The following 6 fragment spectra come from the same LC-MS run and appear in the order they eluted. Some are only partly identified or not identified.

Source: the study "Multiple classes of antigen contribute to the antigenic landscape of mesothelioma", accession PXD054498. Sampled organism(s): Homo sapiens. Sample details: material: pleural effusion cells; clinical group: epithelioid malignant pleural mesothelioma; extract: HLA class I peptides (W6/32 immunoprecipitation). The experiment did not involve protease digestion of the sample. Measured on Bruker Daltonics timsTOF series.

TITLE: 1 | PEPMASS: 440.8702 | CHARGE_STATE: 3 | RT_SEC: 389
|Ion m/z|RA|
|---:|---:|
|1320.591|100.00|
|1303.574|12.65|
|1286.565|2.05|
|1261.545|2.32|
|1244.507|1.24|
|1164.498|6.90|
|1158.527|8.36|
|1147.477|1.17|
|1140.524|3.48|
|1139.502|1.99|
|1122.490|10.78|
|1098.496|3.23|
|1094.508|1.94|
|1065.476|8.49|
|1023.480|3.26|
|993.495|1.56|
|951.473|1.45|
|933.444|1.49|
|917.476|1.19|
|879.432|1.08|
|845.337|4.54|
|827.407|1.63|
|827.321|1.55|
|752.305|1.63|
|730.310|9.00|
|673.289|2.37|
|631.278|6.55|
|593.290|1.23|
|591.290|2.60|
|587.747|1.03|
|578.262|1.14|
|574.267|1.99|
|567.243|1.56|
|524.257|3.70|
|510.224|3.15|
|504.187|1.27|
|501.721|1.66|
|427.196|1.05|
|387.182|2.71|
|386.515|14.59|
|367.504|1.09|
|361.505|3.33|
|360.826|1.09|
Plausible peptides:
1. RYRDGYRDGY (confidence 0.99)
Calculated monoisotopic mass: 1319.6007 Da; Explained intensity: 62%; Protein's organism: Homo sapiens; Neutral mass: 1319.589 Da; Residues the ladder does not order: Y2-R3, R7-Y10
Matched peaks: 510.224 y4; 574.267 b4-NH3; 591.290 b4; 673.289 y5; 730.310 y6; 827.321 y7-H2O; 845.337 y7; 1065.476 b8-NH3; 1122.490 b9-NH3; 1147.477 y9-NH3; 1164.498 y9; 1320.591 precursor

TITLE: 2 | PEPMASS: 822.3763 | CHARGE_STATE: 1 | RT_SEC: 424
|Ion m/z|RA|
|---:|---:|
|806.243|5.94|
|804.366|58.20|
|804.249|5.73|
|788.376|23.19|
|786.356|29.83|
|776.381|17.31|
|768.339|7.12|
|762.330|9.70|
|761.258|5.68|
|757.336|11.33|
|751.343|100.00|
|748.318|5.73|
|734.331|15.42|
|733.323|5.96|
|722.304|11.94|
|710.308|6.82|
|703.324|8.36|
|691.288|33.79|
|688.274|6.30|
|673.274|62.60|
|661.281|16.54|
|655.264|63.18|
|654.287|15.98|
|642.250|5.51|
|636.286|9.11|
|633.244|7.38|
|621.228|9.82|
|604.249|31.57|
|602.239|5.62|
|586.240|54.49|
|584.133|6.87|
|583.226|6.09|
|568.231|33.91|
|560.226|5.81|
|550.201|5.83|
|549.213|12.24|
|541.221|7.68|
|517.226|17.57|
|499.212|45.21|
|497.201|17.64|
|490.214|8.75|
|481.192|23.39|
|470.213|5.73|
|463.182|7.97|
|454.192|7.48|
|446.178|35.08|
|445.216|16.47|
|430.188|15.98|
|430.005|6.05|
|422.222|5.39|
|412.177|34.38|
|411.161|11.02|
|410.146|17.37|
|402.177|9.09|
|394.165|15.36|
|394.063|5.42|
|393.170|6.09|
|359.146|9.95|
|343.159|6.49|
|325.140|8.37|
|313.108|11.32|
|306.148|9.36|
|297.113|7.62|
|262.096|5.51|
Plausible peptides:
1. APSSSSSSL (confidence 0.65)
2. PGTSSSSSL (confidence 0.30)
Neutral mass: 821.369 Da
Matched peaks, assuming the first: 325.140 b4-H2O; 343.159 b4; 412.177 b5-H2O; 430.188 b5; 446.178 internal PSSSS; 499.212 b6-H2O; 517.226 b6; 586.240 b7-H2O; 604.249 b7; 636.286 y7-H2O; 654.287 y7; 673.274 b8-H2O; 691.288 b8; 733.323 y8-H2O; 751.343 y8; 804.366 precursor-H2O

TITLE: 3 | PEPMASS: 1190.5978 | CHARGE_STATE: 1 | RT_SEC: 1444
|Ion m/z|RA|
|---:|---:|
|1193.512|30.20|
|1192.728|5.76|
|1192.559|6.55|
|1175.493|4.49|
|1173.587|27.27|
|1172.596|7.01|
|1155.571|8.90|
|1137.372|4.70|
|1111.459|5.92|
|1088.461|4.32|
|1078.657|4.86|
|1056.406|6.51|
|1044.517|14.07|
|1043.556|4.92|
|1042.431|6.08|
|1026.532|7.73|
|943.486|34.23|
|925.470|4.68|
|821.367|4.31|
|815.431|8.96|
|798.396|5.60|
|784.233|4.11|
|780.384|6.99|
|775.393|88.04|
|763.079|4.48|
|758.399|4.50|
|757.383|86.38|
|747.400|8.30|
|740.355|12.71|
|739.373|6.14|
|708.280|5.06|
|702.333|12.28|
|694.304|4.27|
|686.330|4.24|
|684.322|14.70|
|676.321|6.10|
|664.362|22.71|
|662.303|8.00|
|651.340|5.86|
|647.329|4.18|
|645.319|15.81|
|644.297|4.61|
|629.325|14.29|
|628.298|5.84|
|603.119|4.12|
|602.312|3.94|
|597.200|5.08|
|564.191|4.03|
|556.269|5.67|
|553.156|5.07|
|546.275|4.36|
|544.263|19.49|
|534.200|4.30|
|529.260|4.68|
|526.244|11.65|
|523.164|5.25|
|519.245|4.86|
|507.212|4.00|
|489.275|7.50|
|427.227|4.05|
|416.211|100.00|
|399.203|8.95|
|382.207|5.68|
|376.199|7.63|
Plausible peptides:
1. FVELGTQPATQ (confidence 0.99)
Calculated monoisotopic mass: 1189.5979 Da; Explained intensity: 67%; Protein's organism: Homo sapiens; Neutral mass: 1189.591 Da; Residues the ladder does not order: V2-E3, P8-A9
Matched peaks: 376.199 b3; 416.211 y4; 489.275 b4; 526.244 y5-H2O; 544.263 y5; 546.275 b5; 628.298 y6-NH3; 629.325 b6-H2O; 645.319 y6; 647.329 b6; 684.322 y7-H2O; 702.333 y7; 747.400 a7; 757.383 b7-H2O; 758.399 b7-NH3; 775.393 b7; 798.396 y8-NH3; 815.431 y8; 925.470 b9-H2O; 943.486 b9; 1026.532 b10-H2O; 1043.556 y10; 1044.517 b10; 1172.596 precursor-H2O; 1173.587 precursor-NH3

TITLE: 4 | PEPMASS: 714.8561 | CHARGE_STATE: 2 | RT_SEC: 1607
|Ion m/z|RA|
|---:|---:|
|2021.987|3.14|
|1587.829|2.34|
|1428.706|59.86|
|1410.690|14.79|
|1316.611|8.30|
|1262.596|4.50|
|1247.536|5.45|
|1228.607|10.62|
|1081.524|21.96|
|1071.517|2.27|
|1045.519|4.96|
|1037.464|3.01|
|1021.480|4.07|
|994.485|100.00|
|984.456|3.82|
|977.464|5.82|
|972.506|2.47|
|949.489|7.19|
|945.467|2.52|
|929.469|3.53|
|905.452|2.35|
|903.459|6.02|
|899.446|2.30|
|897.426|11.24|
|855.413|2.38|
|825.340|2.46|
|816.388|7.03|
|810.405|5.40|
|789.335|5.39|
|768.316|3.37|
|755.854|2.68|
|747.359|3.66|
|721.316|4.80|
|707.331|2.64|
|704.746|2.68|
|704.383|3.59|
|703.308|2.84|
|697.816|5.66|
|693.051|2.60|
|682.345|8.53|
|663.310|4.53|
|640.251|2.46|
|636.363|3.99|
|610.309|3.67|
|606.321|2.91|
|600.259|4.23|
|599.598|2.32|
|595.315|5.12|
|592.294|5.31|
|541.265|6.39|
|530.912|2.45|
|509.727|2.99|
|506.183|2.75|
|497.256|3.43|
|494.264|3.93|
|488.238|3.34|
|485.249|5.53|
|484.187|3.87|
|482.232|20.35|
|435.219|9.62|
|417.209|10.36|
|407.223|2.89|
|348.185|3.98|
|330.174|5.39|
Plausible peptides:
1. LSFSPSQSLPASHA (confidence 0.99)
Calculated monoisotopic mass: 1427.7045 Da; Explained intensity: 61%; Protein's organism: Homo sapiens; Neutral mass: 1427.698 Da; Residues the ladder does not order: L1-F3, P10-A14
Matched peaks: 330.174 b3-H2O; 348.185 b3; 407.223 a4; 417.209 b4-H2O; 435.219 b4; 482.232 y5; 541.265 y11 2+; 595.315 y6; 610.309 internal PSQSLP; 682.345 y7; 747.359 b7; 810.405 y8; 816.388 b8-H2O; 897.426 y9; 929.469 b9-H2O; 977.464 y10-NH3; 994.485 y10; 1081.524 y11; 1428.706 precursor

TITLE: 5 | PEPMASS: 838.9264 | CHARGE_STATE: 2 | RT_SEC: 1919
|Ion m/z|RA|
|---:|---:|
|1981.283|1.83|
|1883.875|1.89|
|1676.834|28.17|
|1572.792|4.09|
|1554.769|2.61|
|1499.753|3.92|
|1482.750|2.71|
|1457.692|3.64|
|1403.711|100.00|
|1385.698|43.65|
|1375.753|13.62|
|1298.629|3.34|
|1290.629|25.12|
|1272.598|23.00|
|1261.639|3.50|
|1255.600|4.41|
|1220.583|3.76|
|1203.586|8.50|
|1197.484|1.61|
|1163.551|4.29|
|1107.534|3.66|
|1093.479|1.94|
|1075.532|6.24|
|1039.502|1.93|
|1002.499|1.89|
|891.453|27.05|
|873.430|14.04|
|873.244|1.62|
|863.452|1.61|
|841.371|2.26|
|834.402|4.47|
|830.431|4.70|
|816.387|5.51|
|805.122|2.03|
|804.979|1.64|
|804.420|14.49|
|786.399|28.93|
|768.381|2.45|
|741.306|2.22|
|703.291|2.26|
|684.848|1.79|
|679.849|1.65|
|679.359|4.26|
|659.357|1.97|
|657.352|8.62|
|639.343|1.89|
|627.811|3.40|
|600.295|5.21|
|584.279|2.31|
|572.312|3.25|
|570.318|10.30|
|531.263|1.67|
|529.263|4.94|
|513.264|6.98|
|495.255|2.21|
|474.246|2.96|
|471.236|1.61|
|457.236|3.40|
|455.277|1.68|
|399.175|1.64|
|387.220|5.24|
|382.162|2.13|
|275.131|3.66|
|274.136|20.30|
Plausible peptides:
1. NKVDLSFSPSQSLPAS (confidence 0.99)
Calculated monoisotopic mass: 1675.8417 Da; Explained intensity: 78%; Protein's organism: Homo sapiens; Neutral mass: 1675.838 Da; Residues the ladder does not order: N1-D4, P9-S10, P14-S16
Matched peaks: 274.136 y3; 387.220 y4; 457.236 b4; 474.246 y5; 513.264 internal PSQSL; 529.263 b10-H2O 2+; 570.318 b5; 639.343 b6-H2O; 657.352 b6; 768.381 y8-H2O; 786.399 y8; 804.420 b7; 863.452 a8; 873.430 y9; 891.453 b8; 1002.499 y10-H2O; 1075.532 b10; 1107.534 y11; 1203.586 b11; 1220.583 y12; 1272.598 b12-H2O; 1290.629 b12; 1385.698 b13-H2O; 1403.711 b13; 1482.750 b14-H2O; 1554.769 b15-NH3; 1676.834 precursor

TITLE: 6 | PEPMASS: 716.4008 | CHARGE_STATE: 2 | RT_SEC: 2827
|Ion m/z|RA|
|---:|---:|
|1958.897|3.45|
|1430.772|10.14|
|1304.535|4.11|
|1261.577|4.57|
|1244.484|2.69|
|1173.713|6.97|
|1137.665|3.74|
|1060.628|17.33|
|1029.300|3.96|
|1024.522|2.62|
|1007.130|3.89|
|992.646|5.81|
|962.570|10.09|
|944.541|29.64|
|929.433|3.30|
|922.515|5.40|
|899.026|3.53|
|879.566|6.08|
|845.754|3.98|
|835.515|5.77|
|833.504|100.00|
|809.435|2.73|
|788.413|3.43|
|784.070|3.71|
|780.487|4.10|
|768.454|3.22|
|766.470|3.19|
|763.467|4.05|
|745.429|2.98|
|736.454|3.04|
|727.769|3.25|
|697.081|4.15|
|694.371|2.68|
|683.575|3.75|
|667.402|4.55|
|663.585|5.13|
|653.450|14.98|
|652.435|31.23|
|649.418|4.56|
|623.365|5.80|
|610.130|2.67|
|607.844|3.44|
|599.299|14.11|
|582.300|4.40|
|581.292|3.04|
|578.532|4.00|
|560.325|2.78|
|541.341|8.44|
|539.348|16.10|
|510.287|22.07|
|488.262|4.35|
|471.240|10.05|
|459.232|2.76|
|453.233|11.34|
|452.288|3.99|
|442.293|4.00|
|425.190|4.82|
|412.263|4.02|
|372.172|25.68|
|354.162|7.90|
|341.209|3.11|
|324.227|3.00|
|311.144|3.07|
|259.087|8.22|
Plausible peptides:
1. EEIVQPIISKLY (confidence 0.99)
Calculated monoisotopic mass: 1430.8021 Da; Explained intensity: 64%; Protein's organism: Homo sapiens; Neutral mass: 1430.787 Da; Residues the ladder does not order: S9-Y12
Matched peaks: 259.087 b2; 324.227 internal PII; 341.209 internal IVQ; 354.162 b3-H2O; 372.172 b3; 442.293 internal IISK; 452.288 internal QPII; 453.233 b4-H2O; 471.240 b4; 510.287 y4; 539.348 internal PIISK; 560.325 b10-H2O 2+; 581.292 b5-H2O; 599.299 b5; 623.365 y5; 652.435 internal PIISKL; 736.454 y6; 809.435 b7; 833.504 y7; 922.515 b8; 944.541 y8-NH3; 1060.628 y9; 1173.713 y10